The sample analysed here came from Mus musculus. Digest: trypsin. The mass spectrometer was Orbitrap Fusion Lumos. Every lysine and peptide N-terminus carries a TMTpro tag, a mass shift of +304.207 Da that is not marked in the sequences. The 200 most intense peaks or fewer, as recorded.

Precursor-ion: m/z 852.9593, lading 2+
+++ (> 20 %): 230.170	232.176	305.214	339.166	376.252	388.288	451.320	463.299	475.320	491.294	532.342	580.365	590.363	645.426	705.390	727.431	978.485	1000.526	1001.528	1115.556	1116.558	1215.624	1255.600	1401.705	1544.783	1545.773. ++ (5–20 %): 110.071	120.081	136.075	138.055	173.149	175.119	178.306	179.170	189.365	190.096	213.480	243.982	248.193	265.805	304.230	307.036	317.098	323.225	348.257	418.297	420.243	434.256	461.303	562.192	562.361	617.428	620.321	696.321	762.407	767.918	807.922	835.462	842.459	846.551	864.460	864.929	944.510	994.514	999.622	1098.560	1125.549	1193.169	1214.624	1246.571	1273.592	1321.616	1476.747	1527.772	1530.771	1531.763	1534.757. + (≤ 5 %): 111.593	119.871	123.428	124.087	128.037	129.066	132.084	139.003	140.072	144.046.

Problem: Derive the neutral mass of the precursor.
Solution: Taking the proton mass 1.00728 off the m/z and then multiplying by 2 gives 1703.904 Da.

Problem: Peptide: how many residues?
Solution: A total of 9 residues.

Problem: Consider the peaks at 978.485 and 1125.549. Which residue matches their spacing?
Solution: The gap comes to 147.064. The residue that fits is phenylalanine (F), residue mass 147.068.

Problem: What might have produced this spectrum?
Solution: WVDGTDFEK (99%)

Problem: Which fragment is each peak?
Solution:
120.081	imm(F)
305.214	cleaved tag
451.320	y1
463.299	a1
491.294	b1
580.365	y2
590.363	b2
705.390	b3
727.431	y3
762.407	b4
842.459	y4
978.485	b6
1000.526	y6
1115.556	y7
1125.549	b7
1214.624	y8